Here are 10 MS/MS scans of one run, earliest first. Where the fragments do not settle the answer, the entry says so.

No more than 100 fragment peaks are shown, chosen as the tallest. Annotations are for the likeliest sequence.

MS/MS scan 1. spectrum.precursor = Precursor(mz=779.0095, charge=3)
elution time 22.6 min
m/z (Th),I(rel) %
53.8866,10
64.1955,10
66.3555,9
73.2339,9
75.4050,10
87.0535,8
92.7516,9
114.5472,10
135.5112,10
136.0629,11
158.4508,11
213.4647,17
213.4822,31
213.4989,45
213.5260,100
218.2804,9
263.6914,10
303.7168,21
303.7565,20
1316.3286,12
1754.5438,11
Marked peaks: none made
Match: not identified

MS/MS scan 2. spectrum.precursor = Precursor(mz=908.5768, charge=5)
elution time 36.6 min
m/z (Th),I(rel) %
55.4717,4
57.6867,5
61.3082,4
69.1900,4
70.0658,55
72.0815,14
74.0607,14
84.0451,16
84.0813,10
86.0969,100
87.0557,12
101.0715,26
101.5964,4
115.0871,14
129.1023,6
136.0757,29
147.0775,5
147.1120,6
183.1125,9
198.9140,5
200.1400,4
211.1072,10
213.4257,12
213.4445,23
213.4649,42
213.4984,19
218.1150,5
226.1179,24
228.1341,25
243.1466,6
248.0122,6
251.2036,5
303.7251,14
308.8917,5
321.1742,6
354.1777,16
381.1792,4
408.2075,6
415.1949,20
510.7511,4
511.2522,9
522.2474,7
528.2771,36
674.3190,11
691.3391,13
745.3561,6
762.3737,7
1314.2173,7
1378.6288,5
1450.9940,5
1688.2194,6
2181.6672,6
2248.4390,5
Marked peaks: none made
Match: none found

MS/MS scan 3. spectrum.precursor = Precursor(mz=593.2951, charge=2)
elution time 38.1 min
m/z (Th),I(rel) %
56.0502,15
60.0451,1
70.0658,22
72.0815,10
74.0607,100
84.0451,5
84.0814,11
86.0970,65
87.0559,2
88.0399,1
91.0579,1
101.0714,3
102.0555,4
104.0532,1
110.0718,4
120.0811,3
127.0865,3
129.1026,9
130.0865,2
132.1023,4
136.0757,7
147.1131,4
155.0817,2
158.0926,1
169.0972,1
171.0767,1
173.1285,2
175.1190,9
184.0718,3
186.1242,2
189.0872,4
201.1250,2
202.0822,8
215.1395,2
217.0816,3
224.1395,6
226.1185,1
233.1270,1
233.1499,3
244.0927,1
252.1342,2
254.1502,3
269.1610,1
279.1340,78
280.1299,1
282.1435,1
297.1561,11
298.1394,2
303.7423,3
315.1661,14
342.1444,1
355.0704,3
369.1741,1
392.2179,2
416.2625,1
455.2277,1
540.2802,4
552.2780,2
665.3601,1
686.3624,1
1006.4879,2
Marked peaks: none made
Match: none found

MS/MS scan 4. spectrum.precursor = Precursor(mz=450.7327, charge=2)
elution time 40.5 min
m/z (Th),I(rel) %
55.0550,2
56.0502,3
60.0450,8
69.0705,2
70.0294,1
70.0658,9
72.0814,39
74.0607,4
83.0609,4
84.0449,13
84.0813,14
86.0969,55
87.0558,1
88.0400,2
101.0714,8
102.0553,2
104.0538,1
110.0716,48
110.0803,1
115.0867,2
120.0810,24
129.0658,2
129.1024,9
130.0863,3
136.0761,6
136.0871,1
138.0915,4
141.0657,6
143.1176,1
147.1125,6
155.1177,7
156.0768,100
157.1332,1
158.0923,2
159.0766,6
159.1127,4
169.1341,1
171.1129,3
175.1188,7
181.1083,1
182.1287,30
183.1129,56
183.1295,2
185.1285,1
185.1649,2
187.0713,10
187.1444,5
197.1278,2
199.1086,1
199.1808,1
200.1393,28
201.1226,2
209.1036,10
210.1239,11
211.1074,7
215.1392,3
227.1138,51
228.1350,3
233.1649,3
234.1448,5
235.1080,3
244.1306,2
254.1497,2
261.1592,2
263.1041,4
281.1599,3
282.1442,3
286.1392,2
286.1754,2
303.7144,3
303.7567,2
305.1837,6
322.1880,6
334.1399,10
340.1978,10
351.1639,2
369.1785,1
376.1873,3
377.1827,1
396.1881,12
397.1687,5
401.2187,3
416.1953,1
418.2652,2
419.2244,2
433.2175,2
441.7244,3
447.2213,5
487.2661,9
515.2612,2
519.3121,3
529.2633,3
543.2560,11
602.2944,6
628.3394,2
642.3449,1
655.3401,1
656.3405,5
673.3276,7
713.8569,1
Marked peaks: none made
Match: not identified
Some peaks fit a peptide that may have been co-isolated: KDVADLSVTIASK, charge 3, m/z 449.59; its peaks: y1 147.1125; y2 234.1448; b2 244.1306; y3 305.1837; y4 418.2652; y5 519.3121; b5 529.2633; b6 642.3449

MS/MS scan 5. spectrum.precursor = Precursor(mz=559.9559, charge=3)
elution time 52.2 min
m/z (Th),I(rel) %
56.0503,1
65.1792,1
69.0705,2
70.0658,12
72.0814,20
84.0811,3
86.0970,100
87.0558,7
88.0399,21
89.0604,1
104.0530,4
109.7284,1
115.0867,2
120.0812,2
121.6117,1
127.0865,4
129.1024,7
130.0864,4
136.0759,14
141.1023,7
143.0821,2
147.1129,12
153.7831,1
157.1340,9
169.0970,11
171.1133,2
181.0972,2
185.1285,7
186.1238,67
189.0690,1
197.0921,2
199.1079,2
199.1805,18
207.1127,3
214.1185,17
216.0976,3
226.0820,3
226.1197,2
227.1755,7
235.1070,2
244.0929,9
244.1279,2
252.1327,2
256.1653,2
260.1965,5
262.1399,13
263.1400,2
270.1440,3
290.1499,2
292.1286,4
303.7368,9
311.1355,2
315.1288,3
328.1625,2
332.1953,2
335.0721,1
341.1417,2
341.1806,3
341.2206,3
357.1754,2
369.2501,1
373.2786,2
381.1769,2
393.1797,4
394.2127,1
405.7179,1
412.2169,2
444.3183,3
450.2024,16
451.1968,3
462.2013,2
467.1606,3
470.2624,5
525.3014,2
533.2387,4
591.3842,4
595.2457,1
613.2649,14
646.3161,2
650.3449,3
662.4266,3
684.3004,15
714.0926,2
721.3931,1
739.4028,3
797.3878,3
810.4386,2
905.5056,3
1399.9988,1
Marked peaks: Imm-L/I 86.0970; Imm-D 88.0399; Imm-V 72.0814; a2 199.1805; y1 147.1129; Imm-N 87.0558; b2 227.1755; y1-H2O 129.1024; y2 260.1965; b4 470.2624; y1-NH3 130.0864; Imm-K-NH3 84.0811; b3 341.2206; Imm-F 120.0812; internal-LNE 357.1754
Match: ILNEEEFDEVTVIK (uncertain, 50%)
Further peaks fit a co-eluting peptide: NVNEAFAILK, charge 2, m/z 559.81; its peaks: b2 214.1185; b3 328.1625; y3 373.2786; y4 444.3183; y5 591.3842; y6 662.4266; y8 905.5056

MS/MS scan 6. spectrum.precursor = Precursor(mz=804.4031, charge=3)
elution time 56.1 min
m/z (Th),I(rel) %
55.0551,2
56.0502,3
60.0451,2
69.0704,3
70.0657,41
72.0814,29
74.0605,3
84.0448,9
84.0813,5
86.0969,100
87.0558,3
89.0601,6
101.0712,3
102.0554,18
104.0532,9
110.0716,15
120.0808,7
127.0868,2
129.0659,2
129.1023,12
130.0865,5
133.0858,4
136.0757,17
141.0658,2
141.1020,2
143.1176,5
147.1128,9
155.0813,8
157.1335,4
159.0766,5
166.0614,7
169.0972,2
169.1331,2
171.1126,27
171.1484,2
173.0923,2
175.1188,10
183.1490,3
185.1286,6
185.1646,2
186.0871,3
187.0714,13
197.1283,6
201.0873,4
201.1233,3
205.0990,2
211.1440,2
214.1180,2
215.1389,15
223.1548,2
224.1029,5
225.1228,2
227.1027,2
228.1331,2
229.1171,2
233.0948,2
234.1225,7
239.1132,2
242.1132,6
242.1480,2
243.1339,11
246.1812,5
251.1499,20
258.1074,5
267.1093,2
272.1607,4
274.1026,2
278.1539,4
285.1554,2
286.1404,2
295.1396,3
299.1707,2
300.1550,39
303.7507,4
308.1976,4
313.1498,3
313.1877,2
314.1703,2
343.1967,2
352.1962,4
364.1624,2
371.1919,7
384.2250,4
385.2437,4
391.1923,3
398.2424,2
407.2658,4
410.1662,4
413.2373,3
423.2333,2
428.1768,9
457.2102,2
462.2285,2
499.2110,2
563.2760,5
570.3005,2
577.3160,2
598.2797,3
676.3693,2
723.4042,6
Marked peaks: Imm-L/I 86.0969; b3 300.1550; b2 171.1126; Imm-E 102.0554; Imm-H 110.0716; y1 175.1188; Imm-E-H2O 84.0448; Imm-M 104.0532; internal-GELA 371.1919; a2 143.1176; y5 563.2760; a3 272.1607; a4 385.2437; b4 413.2373; Imm-T 74.0605; Imm-N 87.0558; y3 391.1923; internal-NAL 299.1707; y4 462.2285; internal-ELA 314.1703
Match: IGELAEENALAMHELNITATDR (uncertain, 55%)

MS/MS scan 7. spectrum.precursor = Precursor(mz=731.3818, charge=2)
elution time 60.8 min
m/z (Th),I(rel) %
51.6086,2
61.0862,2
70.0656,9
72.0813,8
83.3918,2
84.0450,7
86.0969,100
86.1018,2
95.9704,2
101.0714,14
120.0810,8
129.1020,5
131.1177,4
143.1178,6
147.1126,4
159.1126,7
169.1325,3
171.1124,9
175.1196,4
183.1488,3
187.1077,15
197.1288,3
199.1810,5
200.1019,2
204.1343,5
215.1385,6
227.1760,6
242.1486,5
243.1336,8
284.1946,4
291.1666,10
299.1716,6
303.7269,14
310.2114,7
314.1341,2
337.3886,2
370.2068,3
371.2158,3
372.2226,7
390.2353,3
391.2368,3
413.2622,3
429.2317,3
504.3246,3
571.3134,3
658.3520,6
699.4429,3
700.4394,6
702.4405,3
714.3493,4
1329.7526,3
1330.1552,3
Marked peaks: Imm-L/I 86.0969; b2 187.1077; internal-AV 171.1124; Imm-P 70.0656; Imm-F 120.0810; internal-LE 243.1336; Imm-V 72.0813; a2 159.1126; Imm-E-H2O 84.0450; internal-LE-CO 215.1385; y6 658.3520; internal-AV-CO 143.1178; y1 175.1196; b4 429.2317; y5 571.3134; internal-SPE 314.1341
Match: SVLELFDSPEAVR (outside chance, 35%)

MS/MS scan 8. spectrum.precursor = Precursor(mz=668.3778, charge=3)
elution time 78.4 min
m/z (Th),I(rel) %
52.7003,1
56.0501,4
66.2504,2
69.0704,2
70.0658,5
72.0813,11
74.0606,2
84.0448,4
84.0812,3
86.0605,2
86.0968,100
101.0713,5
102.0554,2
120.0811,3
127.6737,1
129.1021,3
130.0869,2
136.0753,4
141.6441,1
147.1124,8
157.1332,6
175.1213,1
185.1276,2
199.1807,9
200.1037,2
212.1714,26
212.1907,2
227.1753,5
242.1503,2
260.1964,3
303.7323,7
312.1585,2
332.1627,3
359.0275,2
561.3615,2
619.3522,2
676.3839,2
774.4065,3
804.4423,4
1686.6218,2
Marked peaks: Imm-L/I 86.0968; a2 199.1807; y1 147.1124; internal-AL-CO 157.1332; Imm-Q 101.0713; b2 227.1753; Imm-Q-NH3 84.0448; y7 804.4423; y1-H2O 129.1021; Imm-K-NH3 84.0812; b7 774.4065; internal-LM[+15.9949]A 332.1627; y2 260.1964; y6 676.3839; y5 561.3615; y1^2+ 74.0606; y1-NH3 130.0869; internal-IQ 242.1503; internal-AL 185.1276; internal-AGA 200.1037
Match: LLDTLM[+15.9949]ALAGAIQDSTLIK (probable, 85%)
Mods: oxidation on M6 | Bonds covered: 7 of 18

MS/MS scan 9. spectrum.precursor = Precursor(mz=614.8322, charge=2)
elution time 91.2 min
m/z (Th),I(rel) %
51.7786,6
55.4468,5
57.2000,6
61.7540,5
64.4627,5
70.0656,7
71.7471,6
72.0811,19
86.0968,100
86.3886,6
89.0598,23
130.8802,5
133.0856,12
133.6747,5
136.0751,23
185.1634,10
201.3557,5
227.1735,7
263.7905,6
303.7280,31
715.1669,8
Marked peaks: none made
Match: none found

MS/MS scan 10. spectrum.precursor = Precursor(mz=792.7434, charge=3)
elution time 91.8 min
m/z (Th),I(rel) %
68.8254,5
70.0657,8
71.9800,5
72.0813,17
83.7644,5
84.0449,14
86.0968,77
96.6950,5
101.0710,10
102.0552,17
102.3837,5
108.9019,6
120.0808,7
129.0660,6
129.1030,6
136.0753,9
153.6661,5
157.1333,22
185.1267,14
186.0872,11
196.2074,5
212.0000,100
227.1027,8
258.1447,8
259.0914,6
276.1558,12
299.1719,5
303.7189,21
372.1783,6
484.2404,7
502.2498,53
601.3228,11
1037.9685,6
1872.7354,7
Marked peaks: none made
Match: unidentified

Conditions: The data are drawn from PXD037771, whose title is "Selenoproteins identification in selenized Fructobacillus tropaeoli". Sample from Fructobacillus tropaeoli. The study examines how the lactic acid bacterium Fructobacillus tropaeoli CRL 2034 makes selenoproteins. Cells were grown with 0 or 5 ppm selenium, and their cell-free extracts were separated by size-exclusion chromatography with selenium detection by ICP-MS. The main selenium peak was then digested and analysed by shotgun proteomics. Cell-free extract separated by SEC (Superdex 200) with ICP-MS detection of Se; main peak collected, reduced (DTT), alkylated (iodoacetamide), trypsin digested on filter; nanoLC C18 90 min gradient, Q Exactive HF MS/MS. Peptides were produced with trypsin as the protease. The mass spectrometer used was Q Exactive HF, with HCD as the fragmentation method.